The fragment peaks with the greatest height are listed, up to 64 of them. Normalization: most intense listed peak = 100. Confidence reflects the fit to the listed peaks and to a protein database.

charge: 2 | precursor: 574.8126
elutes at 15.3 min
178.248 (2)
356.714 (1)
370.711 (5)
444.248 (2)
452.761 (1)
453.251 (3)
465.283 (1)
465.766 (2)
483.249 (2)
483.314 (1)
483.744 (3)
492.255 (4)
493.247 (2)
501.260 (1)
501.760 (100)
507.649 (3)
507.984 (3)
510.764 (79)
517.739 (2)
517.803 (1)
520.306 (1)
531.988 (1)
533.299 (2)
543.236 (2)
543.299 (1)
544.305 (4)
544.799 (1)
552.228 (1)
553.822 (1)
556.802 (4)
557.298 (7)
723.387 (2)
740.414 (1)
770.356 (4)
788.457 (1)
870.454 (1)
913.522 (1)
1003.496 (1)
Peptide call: GRIRQEFDK
Confidence: 95%
Elemental formula: C49H81N17O15
Explained intensity: 45%
Backbone bonds with an ion: 4 of 8
Protein match: E3 ubiquitin-protein ligase TRIM35 (TRIM35, Q9UPQ4)
Position in protein: 185-193
Species: Homo sapiens
Precursor neutral mass: 1147.611 Da
Ions assigned:
370.711	b(6)^2
444.248	b(7)^2
483.314	b(4)
493.247	b(8)-NH3^2
501.760	b(8)^2
723.387	b(6)-NH3
740.414	b(6)
870.454	b(7)-NH3

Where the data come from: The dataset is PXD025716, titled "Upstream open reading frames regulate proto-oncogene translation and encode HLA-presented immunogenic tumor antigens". The analysed material came from Homo sapiens. Recorded for this sample: material: CD34-enriched hematopoietic progenitor cells from mobilized blood; clinical group: benign (no hematological malignancy); extract: HLA class I peptides (W6/32 immunoaffinity); method: nano-LC-MS/MS, Orbitrap Fusion Lumos, CID, positive. There was no protease digestion in this experiment. Fragment ions were generated by CID.